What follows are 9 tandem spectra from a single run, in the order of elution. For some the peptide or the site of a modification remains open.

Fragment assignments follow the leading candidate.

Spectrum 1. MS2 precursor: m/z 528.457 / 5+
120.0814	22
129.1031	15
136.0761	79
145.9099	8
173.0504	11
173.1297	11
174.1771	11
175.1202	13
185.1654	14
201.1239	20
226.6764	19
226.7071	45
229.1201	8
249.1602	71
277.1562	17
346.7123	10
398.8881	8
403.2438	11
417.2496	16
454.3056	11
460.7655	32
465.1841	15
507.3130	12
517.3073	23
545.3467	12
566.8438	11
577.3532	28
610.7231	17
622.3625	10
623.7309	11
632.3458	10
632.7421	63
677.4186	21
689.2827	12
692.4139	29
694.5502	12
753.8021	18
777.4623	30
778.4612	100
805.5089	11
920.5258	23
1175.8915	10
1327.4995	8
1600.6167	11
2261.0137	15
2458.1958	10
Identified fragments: 136.0761 [imm. Y], 632.7421 [b11^2], 460.7655 [y7^2], 692.4139 [y5], 920.5258 [y7], 517.3073 [y8^2], 120.0814 [imm. F], 201.1239 [internal EV-CO], 753.8021 [b13^2], 417.2496 [y3], 175.1202 [y1], 689.2827 [b12^2], 545.3467 [y4], 623.7309 [b11-H2O^2], 805.5089 [y6], 566.8438 [y9^2], 622.3625 [y10-H2O^2], 346.7123 [y5^2], 229.1201 [internal EV]
Best candidate: NTHATTHNAYDLEVIDIFKIER with a calcium ion in place of two protons (+37.947 Da); the site is not settled
How sure: about even
Observed mass: 2637.249 Da

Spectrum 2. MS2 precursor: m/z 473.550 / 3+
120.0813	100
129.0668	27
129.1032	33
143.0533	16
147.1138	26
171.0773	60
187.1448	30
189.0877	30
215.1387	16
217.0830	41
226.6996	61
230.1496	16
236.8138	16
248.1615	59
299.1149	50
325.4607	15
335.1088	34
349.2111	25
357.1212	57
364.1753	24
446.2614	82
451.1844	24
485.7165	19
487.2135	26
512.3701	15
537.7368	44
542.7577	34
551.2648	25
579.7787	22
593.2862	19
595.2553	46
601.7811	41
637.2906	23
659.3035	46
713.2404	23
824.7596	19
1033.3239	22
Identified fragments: 120.0813 [imm. F], 446.2614 [y4], 248.1615 [y2], 659.3035 [y11^2], 217.0830 [b2], 601.7811 [y10^2], 542.7577 [y9-NH3^2], 129.1032 [y1-H2O], 189.0877 [a2], 187.1448 [internal TL-CO], 147.1138 [y1], 551.2648 [y9^2], 349.2111 [y3], 713.2404 [b6], 485.7165 [y8-H2O^2], 230.1496 [y2-H2O], 215.1387 [internal TL]
Best candidate: TDTLEDLFPTTK, carrying a calcium ion in place of two protons (+37.947 Da) at an undetermined site
How sure: highly likely
Observed mass: 1417.628 Da

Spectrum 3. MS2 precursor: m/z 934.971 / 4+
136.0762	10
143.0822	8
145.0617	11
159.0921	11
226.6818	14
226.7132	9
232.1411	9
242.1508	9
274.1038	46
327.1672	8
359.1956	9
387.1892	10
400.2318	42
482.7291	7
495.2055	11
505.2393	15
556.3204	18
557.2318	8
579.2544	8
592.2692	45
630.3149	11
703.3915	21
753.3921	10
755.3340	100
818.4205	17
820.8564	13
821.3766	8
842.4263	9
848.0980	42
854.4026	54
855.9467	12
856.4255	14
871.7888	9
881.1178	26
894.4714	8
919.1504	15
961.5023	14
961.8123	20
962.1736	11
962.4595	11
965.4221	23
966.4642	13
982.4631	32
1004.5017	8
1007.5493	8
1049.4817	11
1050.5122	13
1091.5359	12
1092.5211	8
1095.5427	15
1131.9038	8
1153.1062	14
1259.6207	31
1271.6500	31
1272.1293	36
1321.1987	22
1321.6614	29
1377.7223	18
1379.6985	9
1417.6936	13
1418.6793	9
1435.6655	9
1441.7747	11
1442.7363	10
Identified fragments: 755.3340 [y7], 854.4026 [y8], 274.1038 [internal GSE], 592.2692 [y6], 848.0980 [b23^3], 982.4631 [y9], 1271.6500 [b23^2], 881.1178 [b24^3], 1377.7223 [b25^2], 1095.5427 [y10], 505.2393 [y5], 961.5023 [b26^3], 159.0921 [imm. W], 145.0617 [internal SG], 136.0762 [imm. Y], 232.1411 [y2], 242.1508 [internal IQ], 894.4714 [b9], 327.1672 [b4-H2O], 143.0822 [b2], 1007.5493 [b10], 482.7291 [y9-H2O^2]
Best candidate: AATTVEHLAIQC[Carbamidomethyl]HWSQRPAVIGDVLQVYSGSEGR isolated at M+1
How sure: more likely than not
Competing matches: AATTVEHLAIQC[Carbamidomethyl]HWSQ[Deamidated]RPAVIGDVLQVYSGSEGR (less likely); AATTVEHLAIQ[Deamidated]C[Carbamidomethyl]HWSQRPAVIGDVLQVYSGSEGR (less likely)
Observed mass: 3735.855 Da (M+1 peak)

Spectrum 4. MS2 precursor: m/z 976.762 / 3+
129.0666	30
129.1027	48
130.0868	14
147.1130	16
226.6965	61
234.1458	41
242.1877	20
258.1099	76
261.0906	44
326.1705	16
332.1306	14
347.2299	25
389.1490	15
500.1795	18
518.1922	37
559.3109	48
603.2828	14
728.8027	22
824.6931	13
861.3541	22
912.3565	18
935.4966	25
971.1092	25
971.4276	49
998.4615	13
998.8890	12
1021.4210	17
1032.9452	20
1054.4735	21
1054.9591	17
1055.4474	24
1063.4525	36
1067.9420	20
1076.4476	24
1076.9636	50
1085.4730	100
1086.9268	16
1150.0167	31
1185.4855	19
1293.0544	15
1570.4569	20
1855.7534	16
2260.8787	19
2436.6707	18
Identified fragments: 1085.4730 [y18^2], 258.1099 [b3], 1076.9636 [y18-NH3^2], 559.3109 [y5], 129.1027 [y1-H2O], 261.0906 [internal EM], 234.1458 [y2], 518.1922 [b5], 129.0666 [b2], 935.4966 [y8], 347.2299 [y3], 1076.4476 [y18-H2O^2], 728.8027 [b13^2], 242.1877 [internal LK], 1185.4855 [b20^2], 500.1795 [b5-H2O], 326.1705 [internal PDL], 147.1130 [y1], 389.1490 [b4], 130.0868 [y1-NH3]
Best candidate: AGEMELKPFNGEDYTC[Carbamidomethyl]ITFQPDLSK, carrying a calcium ion in place of two protons (+37.947 Da) at an undetermined site
How sure: about even
Observed mass: 2927.264 Da

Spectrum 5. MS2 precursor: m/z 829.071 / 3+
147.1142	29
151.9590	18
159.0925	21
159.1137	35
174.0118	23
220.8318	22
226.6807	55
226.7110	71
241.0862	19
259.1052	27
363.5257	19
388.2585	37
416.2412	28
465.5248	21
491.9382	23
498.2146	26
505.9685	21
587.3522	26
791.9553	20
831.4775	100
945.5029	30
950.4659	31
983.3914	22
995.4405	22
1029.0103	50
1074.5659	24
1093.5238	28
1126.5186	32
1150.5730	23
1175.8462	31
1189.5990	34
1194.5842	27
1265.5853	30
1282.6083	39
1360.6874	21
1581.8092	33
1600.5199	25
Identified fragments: 831.4775 [y8], 1029.0103 [y20^2], 1282.6083 [y12], 388.2585 [y4], 159.1137 [a2], 1581.8092 [y15], 1265.5853 [y12-NH3], 147.1142 [y1], 416.2412 [y8^2], 259.1052 [internal SNG], 587.3522 [y6], 1074.5659 [y10]
Best candidate: VSNGAGTMSVSLVADENPFAQGALK with a sodium ion in place of a proton (+21.982 Da); the site is not settled
How sure: about even
Observed mass: 2484.191 Da

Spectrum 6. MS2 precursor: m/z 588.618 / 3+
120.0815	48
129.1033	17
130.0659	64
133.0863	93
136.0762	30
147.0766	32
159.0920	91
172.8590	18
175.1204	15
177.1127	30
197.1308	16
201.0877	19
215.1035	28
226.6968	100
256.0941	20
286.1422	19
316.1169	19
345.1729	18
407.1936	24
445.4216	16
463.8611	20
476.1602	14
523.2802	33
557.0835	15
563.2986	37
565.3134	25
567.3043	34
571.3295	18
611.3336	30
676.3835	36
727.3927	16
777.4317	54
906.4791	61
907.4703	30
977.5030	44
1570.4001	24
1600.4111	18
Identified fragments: 159.0920 [imm. W], 906.4791 [y7], 777.4317 [y6], 977.5030 [y8], 563.2986 [y4], 676.3835 [y5], 147.0766 [y1], 136.0762 [imm. Y], 215.1035 [b2], 407.1936 [y3], 286.1422 [b3], 316.1169 [internal DAE]
Best candidate: VDAEWWAETLRPYQ
How sure: almost certain
Backbone bonds with an ion: 9 of 13
Observed mass: 1762.832 Da
Cleavage: one end was not made by the enzyme

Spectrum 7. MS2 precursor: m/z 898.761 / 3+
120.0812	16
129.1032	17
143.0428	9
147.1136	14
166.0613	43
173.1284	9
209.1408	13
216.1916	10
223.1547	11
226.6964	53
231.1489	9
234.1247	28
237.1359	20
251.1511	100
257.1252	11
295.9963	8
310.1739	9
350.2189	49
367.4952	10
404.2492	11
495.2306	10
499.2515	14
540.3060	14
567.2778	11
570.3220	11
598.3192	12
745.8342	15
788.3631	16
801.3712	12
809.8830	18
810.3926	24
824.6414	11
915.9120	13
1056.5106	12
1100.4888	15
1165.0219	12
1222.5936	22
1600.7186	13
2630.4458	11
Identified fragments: 251.1511 [b2], 350.2189 [b3], 1222.5936 [y21^2], 237.1359 [internal HV], 809.8830 [y13^2], 129.1032 [y1-H2O], 120.0812 [imm. F], 1100.4888 [y19-NH3^2], 147.1136 [y1], 209.1408 [internal HV-CO], 1600.7186 [y13-H2O], 915.9120 [y15^2], 801.3712 [y13-NH3^2], 567.2778 [y4], 257.1252 [internal QQ], 223.1547 [a2], 310.1739 [y2]
Best candidate: IHVQGTDLPDPIATFQQLDQEYK with a potassium ion in place of a proton (+37.956 Da) (unlocalised)
How sure: about even
Observed mass: 2693.261 Da

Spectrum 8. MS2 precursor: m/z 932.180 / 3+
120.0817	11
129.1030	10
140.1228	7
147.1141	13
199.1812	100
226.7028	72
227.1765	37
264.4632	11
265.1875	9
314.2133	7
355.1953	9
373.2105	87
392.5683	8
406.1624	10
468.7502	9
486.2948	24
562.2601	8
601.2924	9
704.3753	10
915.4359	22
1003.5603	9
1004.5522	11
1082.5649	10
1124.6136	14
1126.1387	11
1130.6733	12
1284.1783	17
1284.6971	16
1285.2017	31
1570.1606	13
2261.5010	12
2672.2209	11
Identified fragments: 199.1812 [a2], 373.2105 [y3], 227.1765 [b2], 486.2948 [y4], 1284.1783 [y22^2], 1124.6136 [y19^2], 147.1141 [y1], 129.1030 [y1-H2O], 1003.5603 [y17^2], 355.1953 [y3-H2O], 314.2133 [b3]
Best candidate: LISTMEIC[Carbamidomethyl]LNLRDPPTNIIIIPEK isolated at M+1
How sure: highly likely
Backbone bonds with an ion: 7 of 23
Observed mass: 2793.518 Da (M+1 peak)

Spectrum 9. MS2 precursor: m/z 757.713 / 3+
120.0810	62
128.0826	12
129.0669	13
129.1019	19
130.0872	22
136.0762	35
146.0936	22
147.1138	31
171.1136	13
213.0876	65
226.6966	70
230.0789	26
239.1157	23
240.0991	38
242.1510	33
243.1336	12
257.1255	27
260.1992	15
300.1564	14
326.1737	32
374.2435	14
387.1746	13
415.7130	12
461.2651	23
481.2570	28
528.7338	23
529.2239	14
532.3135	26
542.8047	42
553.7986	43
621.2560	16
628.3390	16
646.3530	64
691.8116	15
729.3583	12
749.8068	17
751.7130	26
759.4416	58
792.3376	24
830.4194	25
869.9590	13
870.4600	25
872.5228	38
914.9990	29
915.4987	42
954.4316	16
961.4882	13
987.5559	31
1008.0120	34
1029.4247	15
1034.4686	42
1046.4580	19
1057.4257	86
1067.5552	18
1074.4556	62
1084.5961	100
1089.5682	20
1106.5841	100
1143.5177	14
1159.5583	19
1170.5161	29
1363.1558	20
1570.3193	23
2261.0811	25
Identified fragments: 1084.5961 [y10], 1057.4257 [b9-NH3], 213.0876 [internal PD], 646.3530 [y6], 1074.4556 [b9], 120.0810 [imm. F], 759.4416 [y7], 542.8047 [y10^2], 240.0991 [b2-NH3], 872.5228 [y8], 136.0762 [imm. Y], 1008.0120 [y18^2], 326.1737 [internal IPD], 987.5559 [y9], 147.1138 [y1], 1170.5161 [b10-NH3], 257.1255 [b2], 751.7130 [precursor-H2O^3], 532.3135 [y5], 870.4600 [y16^2 13C], 792.3376 [b7-H2O], 239.1157 [b2-H2O], 130.0872 [y1-NH3], 129.1019 [y1-H2O], 1046.4580 [a9], 628.3390 [y6-H2O], 260.1992 [y2], 374.2435 [y3], 869.9590 [y16^2], 171.1136 [internal GL]
Best candidate: QQFEGYGLEIPDILNASNLK and a sodium ion in place of a proton (+21.982 Da), position not fixed by the fragments
How sure: highly likely
Observed mass: 2270.117 Da

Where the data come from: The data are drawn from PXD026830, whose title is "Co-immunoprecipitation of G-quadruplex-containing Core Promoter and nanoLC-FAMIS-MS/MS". The sample derives from Homo sapiens. The study asks how G-quadruplex structures in core promoter DNA influence transcription by identifying nuclear proteins that bind a biotin-labeled G4-forming core promoter DNA. Pull-downs with HEK293T nuclear extract were done with or without the G4-stabilizing ligand TMPyP4 (20 µM). Recorded for this sample: strain: HEK293T; material: nuclear extract; extract: pull-down with biotinylated G4-containing core promoter DNA; treatment: vehicle (DMSO). The peptides result from digestion with trypsin. How were the spectra acquired? On Orbitrap Exploris 480, using HCD.